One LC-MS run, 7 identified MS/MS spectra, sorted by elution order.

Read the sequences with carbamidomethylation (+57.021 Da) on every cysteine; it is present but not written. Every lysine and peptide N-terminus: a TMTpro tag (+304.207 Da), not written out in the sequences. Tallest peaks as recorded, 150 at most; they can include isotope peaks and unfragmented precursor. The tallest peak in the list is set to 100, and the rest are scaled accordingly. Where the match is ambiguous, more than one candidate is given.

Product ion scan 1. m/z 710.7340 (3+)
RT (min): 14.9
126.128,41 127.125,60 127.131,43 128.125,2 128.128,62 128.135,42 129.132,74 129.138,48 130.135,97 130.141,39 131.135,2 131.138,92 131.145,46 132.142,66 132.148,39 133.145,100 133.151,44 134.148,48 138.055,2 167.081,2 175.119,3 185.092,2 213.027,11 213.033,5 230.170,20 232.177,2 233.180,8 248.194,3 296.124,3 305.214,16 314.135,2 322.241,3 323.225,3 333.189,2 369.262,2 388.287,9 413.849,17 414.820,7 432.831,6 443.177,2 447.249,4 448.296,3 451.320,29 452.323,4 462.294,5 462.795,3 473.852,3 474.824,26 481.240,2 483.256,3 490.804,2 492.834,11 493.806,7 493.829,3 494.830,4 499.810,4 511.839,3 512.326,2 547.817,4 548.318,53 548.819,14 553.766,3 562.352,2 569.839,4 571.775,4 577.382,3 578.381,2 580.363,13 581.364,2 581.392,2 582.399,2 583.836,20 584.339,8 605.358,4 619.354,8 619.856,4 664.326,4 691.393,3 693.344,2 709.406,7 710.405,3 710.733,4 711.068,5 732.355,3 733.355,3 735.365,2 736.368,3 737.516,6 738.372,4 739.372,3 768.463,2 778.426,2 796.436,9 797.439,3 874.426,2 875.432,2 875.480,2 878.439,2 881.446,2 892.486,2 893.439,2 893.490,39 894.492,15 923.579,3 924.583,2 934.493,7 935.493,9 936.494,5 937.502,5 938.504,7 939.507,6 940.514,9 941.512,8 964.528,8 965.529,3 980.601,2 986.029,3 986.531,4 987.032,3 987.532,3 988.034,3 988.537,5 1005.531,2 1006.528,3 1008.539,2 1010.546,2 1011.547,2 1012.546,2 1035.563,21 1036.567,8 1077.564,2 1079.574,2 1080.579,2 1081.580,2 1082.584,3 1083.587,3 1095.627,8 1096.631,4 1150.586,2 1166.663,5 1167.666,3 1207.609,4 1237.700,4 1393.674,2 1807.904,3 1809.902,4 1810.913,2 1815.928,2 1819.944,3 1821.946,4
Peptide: KGEGDAAPSEEK
Probability: 0.99
Lower-ranked matches: none
PTMs: only the fixed ones; Calculated mass: 2129.1786 Da; Cleavages seen: 9 of 11; Species: Rattus norvegicus; Measured neutral mass: 2129.180 Da
Interpreted peaks:
reporter: 126.128
reporter: 127.125
reporter: 127.131
reporter: 128.125
reporter: 128.128
reporter: 128.135
reporter: 129.132
reporter: 129.138
reporter: 130.135
reporter: 130.141
reporter: 131.135
reporter: 131.138
reporter: 131.145
reporter: 132.142
reporter: 132.148
reporter: 133.145
reporter: 133.151
reporter: 134.148
int. PS-H2O: 167.081
int. PS: 185.092
int. PSE-H2O: 296.124
cleaved tag: 305.214
int. PSE: 314.135
b(1)++: 369.262
int. PSEE: 443.177
y(5)++: 447.249
y(1): 451.320
y(1) iso1: 452.323
b(3)++: 462.294
b(3)++ iso1: 462.795
b(4)++: 490.804
b(5)++: 548.318
b(5)++ iso1: 548.819
y(2)-H2O: 562.352
y(2): 580.363
y(2) iso1: 581.364
b(6)++: 583.836
b(6)++ iso1: 584.339
b(7)++: 619.354
b(7)++ iso1: 619.856
y(3)-H2O: 691.393
prec+++: 710.733
prec+++ iso1: 711.068
b(1): 737.516
y(4)-H2O: 778.426
y(4): 796.436
y(4) iso1: 797.439
y(5)-H2O: 875.480
y(5): 893.490
y(5) iso1: 894.492
b(3): 923.579
b(3) iso1: 924.583
y(6): 964.528
y(6) iso1: 965.529
b(4): 980.601
y(7): 1035.563
y(7) iso1: 1036.567
b(5): 1095.627
b(5) iso1: 1096.631
y(8): 1150.586
b(6): 1166.663
b(6) iso1: 1167.666
y(9): 1207.609
b(7): 1237.700
y(11): 1393.674

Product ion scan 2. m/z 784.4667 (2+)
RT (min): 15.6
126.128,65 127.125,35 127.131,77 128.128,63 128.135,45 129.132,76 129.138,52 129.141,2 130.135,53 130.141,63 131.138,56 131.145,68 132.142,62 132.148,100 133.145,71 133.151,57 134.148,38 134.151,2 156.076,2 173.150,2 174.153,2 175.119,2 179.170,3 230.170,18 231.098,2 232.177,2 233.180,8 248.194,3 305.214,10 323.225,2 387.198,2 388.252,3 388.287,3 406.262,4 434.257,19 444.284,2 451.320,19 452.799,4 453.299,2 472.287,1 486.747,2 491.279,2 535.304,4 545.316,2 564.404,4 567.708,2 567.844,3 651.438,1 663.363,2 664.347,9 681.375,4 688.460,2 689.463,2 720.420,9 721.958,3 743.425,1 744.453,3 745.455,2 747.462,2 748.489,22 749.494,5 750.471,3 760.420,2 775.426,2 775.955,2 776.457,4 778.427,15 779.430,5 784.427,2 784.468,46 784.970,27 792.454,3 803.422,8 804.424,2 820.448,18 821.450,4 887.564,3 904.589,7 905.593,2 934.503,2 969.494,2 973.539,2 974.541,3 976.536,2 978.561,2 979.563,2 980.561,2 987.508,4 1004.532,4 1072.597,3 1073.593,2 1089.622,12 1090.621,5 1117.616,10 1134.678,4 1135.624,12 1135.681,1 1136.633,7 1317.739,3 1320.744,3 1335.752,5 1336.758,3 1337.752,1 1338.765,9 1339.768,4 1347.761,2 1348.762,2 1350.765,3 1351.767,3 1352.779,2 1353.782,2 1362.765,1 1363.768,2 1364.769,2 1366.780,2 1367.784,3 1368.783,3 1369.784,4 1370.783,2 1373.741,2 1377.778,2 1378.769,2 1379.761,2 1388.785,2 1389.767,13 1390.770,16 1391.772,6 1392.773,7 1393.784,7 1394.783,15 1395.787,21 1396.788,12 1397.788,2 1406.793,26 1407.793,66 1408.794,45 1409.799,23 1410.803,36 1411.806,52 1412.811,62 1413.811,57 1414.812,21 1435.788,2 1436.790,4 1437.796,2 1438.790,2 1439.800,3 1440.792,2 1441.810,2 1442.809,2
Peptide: ETERPSIK
Probability: 0.99
Lower-ranked matches: none
PTMs: only the fixed ones; Calculated mass: 1566.9227 Da; Cleavages seen: 7 of 7; Measured neutral mass: 1566.919 Da
Interpreted peaks:
reporter: 126.128
reporter: 127.125
reporter: 127.131
reporter: 128.128
reporter: 128.135
reporter: 129.132
reporter: 129.138
reporter: 129.141
reporter: 130.135
reporter: 130.141
reporter: 131.138
reporter: 131.145
reporter: 132.142
reporter: 132.148
reporter: 133.145
reporter: 133.151
reporter: 134.148
reporter: 134.151
cleaved tag: 305.214
int. TER: 387.198
a(1): 406.262
b(1): 434.257
y(5)-NH3++: 444.284
y(1): 451.320
y(5)++: 452.799
y(5)++ iso1: 453.299
b(2): 535.304
y(2): 564.404
y(7)++: 567.844
y(3): 651.438
b(3): 664.347
y(4): 748.489
y(4) iso1: 749.494
prec-NH3++: 775.955
prec++: 784.468
prec++ iso1: 784.970
a(4): 792.454
b(4)-NH3: 803.422
b(4)-NH3 iso1: 804.424
b(4): 820.448
b(4) iso1: 821.450
y(5)-NH3: 887.564
y(5): 904.589
y(5) iso1: 905.593
a(6): 976.536
b(6)-NH3: 987.508
b(6): 1004.532
a(7): 1089.622
a(7) iso1: 1090.621
b(7): 1117.616
y(7): 1134.678
y(7) iso1: 1135.681

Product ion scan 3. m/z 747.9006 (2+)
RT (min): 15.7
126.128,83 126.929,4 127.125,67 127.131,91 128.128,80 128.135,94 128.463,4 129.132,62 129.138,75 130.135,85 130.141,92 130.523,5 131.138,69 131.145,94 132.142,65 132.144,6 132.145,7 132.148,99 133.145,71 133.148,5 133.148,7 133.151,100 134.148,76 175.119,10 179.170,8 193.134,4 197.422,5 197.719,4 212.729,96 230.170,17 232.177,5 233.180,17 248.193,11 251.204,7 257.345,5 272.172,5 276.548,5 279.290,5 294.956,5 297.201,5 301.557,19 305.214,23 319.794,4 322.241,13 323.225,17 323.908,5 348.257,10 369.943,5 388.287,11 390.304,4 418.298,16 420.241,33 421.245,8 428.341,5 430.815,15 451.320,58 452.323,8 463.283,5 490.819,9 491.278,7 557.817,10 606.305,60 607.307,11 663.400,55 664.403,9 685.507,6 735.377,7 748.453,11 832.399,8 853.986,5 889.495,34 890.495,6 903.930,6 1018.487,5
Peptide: DADPEPDK
Probability: 0.85
Lower-ranked matches: none
PTMs: only the fixed ones; Calculated mass: 1493.7859 Da; Cleavages seen: 5 of 7; Species: Rattus norvegicus; Measured neutral mass: 1493.787 Da
Interpreted peaks:
reporter: 126.128
reporter: 127.125
reporter: 127.131
reporter: 128.128
reporter: 128.135
reporter: 129.132
reporter: 129.138
reporter: 130.135
reporter: 130.141
reporter: 131.138
reporter: 131.145
reporter: 132.142
reporter: 132.144
reporter: 132.145
reporter: 132.148
reporter: 133.145
reporter: 133.148
reporter: 133.148
reporter: 133.151
reporter: 134.148
cleaved tag: 305.214
b(1): 420.241
b(1) iso1: 421.245
y(1): 451.320
y(1) iso1: 452.323
a(2): 463.283
b(2): 491.278
b(3): 606.305
b(3) iso1: 607.307
y(3): 663.400
y(3) iso1: 664.403
b(5): 832.399
y(5): 889.495
y(5) iso1: 890.495

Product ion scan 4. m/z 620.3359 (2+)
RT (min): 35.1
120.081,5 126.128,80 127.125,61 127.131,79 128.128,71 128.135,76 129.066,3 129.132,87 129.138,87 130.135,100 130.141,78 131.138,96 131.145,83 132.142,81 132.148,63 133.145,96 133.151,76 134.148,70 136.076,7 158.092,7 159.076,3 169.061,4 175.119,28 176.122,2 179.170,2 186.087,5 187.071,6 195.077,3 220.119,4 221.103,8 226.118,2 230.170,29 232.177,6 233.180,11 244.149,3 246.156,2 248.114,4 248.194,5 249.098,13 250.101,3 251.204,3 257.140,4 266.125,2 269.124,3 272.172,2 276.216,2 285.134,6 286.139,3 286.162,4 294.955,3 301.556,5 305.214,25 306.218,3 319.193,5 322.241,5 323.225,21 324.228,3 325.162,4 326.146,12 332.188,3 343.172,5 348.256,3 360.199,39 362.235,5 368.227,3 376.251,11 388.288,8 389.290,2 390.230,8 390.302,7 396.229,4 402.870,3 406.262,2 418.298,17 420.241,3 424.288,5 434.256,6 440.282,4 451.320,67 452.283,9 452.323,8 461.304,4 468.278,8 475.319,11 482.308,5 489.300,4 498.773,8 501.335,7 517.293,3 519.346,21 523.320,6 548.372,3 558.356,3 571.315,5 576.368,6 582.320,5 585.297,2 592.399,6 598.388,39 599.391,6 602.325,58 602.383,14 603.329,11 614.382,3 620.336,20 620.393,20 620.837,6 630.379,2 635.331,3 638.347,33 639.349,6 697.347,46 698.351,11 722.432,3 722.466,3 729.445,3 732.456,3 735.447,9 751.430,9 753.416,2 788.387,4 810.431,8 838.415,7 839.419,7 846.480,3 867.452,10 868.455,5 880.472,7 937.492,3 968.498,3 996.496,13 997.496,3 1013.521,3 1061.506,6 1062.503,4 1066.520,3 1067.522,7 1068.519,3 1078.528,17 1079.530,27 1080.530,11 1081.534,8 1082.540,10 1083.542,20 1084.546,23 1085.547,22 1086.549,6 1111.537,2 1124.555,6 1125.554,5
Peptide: FADLEGQR
Probability: 0.98
Lower-ranked matches: none
PTMs: only the fixed ones; Calculated mass: 1238.6580 Da; Cleavages seen: 7 of 7; Species: Rattus norvegicus; Measured neutral mass: 1238.657 Da
Interpreted peaks:
imm F: 120.081
reporter: 126.128
reporter: 127.125
reporter: 127.131
reporter: 128.128
reporter: 128.135
reporter: 129.132
reporter: 129.138
reporter: 130.135
reporter: 130.141
reporter: 131.138
reporter: 131.145
reporter: 132.142
reporter: 132.148
reporter: 133.145
reporter: 133.151
reporter: 134.148
y(1)-NH3: 158.092
y(1): 175.119
y(1) iso1: 176.122
cleaved tag: 305.214
cleaved tag iso1: 306.218
y(3)-NH3: 343.172
y(3): 360.199
a(1): 424.288
b(1): 452.283
b(2): 523.320
y(5)-NH3: 585.297
y(5): 602.325
y(5) iso1: 603.329
prec++: 620.336
prec++ iso1: 620.837
b(3): 638.347
b(3) iso1: 639.349
b(4): 751.430
y(7): 788.387
b(5): 880.472
b(6): 937.492

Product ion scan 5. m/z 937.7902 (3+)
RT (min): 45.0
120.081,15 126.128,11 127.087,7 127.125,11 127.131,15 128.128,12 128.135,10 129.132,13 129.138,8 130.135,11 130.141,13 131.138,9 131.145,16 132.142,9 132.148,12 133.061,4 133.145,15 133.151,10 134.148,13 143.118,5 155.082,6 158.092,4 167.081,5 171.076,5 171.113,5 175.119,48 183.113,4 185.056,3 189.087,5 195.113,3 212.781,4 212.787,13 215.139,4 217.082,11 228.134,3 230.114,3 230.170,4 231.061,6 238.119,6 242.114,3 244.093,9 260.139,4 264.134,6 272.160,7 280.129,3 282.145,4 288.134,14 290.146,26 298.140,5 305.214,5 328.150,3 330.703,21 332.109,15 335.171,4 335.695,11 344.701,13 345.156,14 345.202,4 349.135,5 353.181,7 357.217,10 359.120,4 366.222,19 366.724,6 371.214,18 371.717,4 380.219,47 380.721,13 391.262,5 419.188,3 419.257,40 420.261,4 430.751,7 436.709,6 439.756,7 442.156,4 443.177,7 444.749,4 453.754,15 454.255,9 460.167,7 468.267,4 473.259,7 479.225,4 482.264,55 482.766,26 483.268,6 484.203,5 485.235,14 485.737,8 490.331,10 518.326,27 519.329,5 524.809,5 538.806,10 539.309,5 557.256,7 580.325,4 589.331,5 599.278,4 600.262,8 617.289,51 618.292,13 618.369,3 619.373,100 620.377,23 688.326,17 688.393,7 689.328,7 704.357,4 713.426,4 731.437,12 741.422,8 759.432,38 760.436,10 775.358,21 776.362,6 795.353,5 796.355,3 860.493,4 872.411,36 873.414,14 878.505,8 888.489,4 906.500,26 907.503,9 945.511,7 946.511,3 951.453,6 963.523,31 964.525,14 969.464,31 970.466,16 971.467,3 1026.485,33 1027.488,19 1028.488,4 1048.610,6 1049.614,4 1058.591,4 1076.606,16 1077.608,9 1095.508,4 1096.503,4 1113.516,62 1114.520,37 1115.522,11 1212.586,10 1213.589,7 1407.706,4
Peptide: NVM(+15.99)SAFGLTDDQVSGPPSAPTEDR
Probability: 0.99
Lower-ranked matches: none
PTMs: oxidation on M3; Calculated mass: 2810.3353 Da; Cleavages seen: 13 of 23; Species: Rattus norvegicus; Measured neutral mass: 2810.349 Da
Interpreted peaks:
imm F: 120.081
reporter: 126.128
reporter: 127.125
reporter: 127.131
reporter: 128.128
reporter: 128.135
reporter: 129.132
reporter: 129.138
reporter: 130.135
reporter: 130.141
reporter: 131.138
reporter: 131.145
reporter: 132.142
reporter: 132.148
reporter: 133.145
reporter: 133.151
reporter: 134.148
y(1)-NH3: 158.092
y(1): 175.119
int. SGP: 242.114
int. PPS-H2O: 264.134
int. GLT: 272.160
int. PPS: 282.145
y(2): 290.146
cleaved tag: 305.214
int. PTE: 328.150
int. TDD: 332.109
int. PPSA: 353.181
int. DDQ: 359.120
a(1): 391.262
y(3): 419.188
b(1): 419.257
b(1) iso1: 420.261
y(8)++: 436.709
int. PTED: 443.177
int. TDDQ: 460.167
y(9)++: 485.235
y(9)++ iso1: 485.737
a(2): 490.331
b(2): 518.326
b(2) iso1: 519.329
y(5)-H2O: 599.278
y(5)-NH3: 600.262
y(5): 617.289
y(5) iso1: 618.292
y(6): 688.326
b(4)-CH4SO: 688.393
y(6) iso1: 689.328
b(5)-CH4SO: 759.432
b(5)-CH4SO iso1: 760.436
y(7): 775.358
y(7) iso1: 776.362
y(8): 872.411
y(8) iso1: 873.414
b(6)-CH4SO: 906.500
b(6)-CH4SO iso1: 907.503
y(9)-H2O: 951.453
b(7)-CH4SO: 963.523
b(7)-CH4SO iso1: 964.525
y(9): 969.464
y(9) iso1: 970.466
y(9) iso2: 971.467
y(10): 1026.485
y(10) iso1: 1027.488
y(10) iso2: 1028.488
b(8)-CH4SO: 1076.606
b(8)-CH4SO iso1: 1077.608
y(11)-H2O: 1095.508
y(11)-H2O iso1: 1096.503
y(11): 1113.516
y(11) iso1: 1114.520
y(11) iso2: 1115.522
y(12): 1212.586
y(12) iso1: 1213.589
b(11)-CH4SO: 1407.706

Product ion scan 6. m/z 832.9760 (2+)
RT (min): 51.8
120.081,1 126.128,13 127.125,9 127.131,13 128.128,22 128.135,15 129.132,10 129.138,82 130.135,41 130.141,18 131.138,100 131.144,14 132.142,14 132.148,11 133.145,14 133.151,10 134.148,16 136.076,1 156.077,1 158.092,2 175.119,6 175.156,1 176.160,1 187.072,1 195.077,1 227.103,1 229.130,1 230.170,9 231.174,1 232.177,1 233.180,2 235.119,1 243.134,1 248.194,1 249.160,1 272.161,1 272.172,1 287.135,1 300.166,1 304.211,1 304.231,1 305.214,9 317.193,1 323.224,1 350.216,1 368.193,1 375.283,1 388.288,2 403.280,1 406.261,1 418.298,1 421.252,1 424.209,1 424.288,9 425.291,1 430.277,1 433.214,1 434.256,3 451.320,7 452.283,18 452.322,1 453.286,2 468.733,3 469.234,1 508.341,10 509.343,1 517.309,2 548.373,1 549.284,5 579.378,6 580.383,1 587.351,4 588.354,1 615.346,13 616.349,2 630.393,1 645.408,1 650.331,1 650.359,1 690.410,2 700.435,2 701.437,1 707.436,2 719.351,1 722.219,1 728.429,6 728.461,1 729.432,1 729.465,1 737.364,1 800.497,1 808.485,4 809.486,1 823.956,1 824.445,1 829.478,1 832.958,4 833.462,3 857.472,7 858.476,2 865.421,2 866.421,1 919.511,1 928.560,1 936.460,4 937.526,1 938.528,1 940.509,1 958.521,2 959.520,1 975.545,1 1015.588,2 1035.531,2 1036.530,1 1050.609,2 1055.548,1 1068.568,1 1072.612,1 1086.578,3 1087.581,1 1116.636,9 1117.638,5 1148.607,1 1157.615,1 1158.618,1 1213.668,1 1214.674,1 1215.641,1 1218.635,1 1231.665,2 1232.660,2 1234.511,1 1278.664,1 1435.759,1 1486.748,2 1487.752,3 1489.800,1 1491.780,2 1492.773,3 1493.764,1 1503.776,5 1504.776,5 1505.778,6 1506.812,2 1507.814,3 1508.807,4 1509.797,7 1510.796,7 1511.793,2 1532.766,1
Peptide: FYLETQAGK
Probability: 0.99
Lower-ranked matches: none
PTMs: only the fixed ones; Calculated mass: 1663.9431 Da; Cleavages seen: 8 of 8; Species: Rattus norvegicus; Measured neutral mass: 1663.937 Da
Interpreted peaks:
imm F: 120.081
reporter: 126.128
reporter: 127.125
reporter: 127.131
reporter: 128.128
reporter: 128.135
reporter: 129.132
reporter: 129.138
reporter: 130.135
reporter: 130.141
reporter: 131.138
reporter: 131.144
reporter: 132.142
reporter: 132.148
reporter: 133.145
reporter: 133.151
reporter: 134.148
imm Y: 136.076
int. LE: 243.134
cleaved tag: 305.214
a(1): 424.288
a(1) iso1: 425.291
y(1): 451.320
b(1): 452.283
y(1) iso1: 452.322
b(1) iso1: 453.286
y(2): 508.341
y(2) iso1: 509.343
y(3): 579.378
y(3) iso1: 580.383
a(2): 587.351
a(2) iso1: 588.354
b(2): 615.346
b(2) iso1: 616.349
y(4)-NH3: 690.410
a(3): 700.435
a(3) iso1: 701.437
y(4): 707.436
b(3): 728.429
b(3) iso1: 729.432
y(5): 808.485
y(5) iso1: 809.486
a(4): 829.478
b(4): 857.472
b(4) iso1: 858.476
y(6)-H2O: 919.511
y(6): 937.526
y(6) iso1: 938.528
b(5)-H2O: 940.509
b(5): 958.521
b(5) iso1: 959.520
y(7): 1050.609
b(6)-H2O: 1068.568
b(6): 1086.578
b(6) iso1: 1087.581
b(7): 1157.615
b(7) iso1: 1158.618
y(8): 1213.668
y(8) iso1: 1214.674

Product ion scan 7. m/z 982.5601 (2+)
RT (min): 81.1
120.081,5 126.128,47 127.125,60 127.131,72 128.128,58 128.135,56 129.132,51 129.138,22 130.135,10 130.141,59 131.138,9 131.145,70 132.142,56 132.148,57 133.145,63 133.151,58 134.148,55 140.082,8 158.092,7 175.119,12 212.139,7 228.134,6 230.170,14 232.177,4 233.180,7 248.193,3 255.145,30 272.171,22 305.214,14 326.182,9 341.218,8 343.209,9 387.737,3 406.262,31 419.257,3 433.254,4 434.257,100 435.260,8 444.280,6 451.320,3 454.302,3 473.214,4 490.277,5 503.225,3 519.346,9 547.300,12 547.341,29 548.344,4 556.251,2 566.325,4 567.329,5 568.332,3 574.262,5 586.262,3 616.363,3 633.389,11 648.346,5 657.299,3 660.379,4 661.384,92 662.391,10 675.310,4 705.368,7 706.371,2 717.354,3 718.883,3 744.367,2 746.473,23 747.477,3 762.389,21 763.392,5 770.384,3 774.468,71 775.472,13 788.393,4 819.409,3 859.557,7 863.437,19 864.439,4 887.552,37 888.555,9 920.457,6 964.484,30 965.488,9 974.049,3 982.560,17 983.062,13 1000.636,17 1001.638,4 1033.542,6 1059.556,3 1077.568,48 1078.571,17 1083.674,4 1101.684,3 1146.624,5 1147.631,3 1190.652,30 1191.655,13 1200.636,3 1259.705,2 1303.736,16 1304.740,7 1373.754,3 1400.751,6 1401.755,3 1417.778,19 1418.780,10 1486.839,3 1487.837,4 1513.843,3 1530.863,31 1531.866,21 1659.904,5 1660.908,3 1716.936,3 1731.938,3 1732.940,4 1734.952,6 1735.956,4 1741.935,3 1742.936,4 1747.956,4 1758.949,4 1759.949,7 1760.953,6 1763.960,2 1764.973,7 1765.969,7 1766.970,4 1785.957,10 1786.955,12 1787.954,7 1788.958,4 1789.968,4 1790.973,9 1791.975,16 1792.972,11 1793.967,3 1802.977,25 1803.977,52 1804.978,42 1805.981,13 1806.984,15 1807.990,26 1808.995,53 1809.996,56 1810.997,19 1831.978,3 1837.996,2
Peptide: ELNLILTTGGTGFAPR
Probability: 0.99
Lower-ranked matches: none
PTMs: only the fixed ones; Calculated mass: 1963.1063 Da; Cleavages seen: 15 of 15; Species: Rattus norvegicus; Measured neutral mass: 1963.106 Da
Interpreted peaks:
imm F: 120.081
reporter: 126.128
reporter: 127.125
reporter: 127.131
reporter: 128.128
reporter: 128.135
reporter: 129.132
reporter: 129.138
reporter: 130.135
reporter: 130.141
reporter: 131.138
reporter: 131.145
reporter: 132.142
reporter: 132.148
reporter: 133.145
reporter: 133.151
reporter: 134.148
y(1)-NH3: 158.092
y(1): 175.119
int. LN: 228.134
y(2)-NH3: 255.145
y(2): 272.171
cleaved tag: 305.214
y(3)-NH3: 326.182
int. LNL: 341.218
y(3): 343.209
a(1): 406.262
b(1): 434.257
b(1) iso1: 435.260
int. LNLI: 454.302
y(4): 490.277
a(2): 519.346
y(5): 547.300
b(2): 547.341
b(2) iso1: 548.344
a(3): 633.389
y(6): 648.346
b(3): 661.384
b(3) iso1: 662.391
y(7): 705.368
y(7) iso1: 706.371
a(4): 746.473
a(4) iso1: 747.477
y(8): 762.389
y(8) iso1: 763.392
b(4): 774.468
b(4) iso1: 775.472
a(5): 859.557
y(9): 863.437
y(9) iso1: 864.439
b(5): 887.552
b(5) iso1: 888.555
y(10): 964.484
y(10) iso1: 965.488
prec-NH3++: 974.049
prec++: 982.560
prec++ iso1: 983.062
b(6): 1000.636
b(6) iso1: 1001.638
y(11)-H2O: 1059.556
y(11): 1077.568
y(11) iso1: 1078.571
b(7)-H2O: 1083.674
b(7): 1101.684
y(12): 1190.652
y(12) iso1: 1191.655
y(13): 1303.736
y(13) iso1: 1304.740
y(14)-NH3: 1400.751
y(14)-NH3 iso1: 1401.755
y(14): 1417.778
y(14) iso1: 1418.780
y(15)-NH3: 1513.843
y(15): 1530.863
y(15) iso1: 1531.866

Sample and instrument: The origin of the sample is Rattus norvegicus. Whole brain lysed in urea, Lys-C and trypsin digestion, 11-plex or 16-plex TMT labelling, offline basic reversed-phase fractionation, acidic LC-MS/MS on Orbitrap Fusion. Sample conditions: material: whole brain. Proteolytic enzyme: trypsin. Instrument used: Orbitrap Fusion. Fragmentation used: HCD.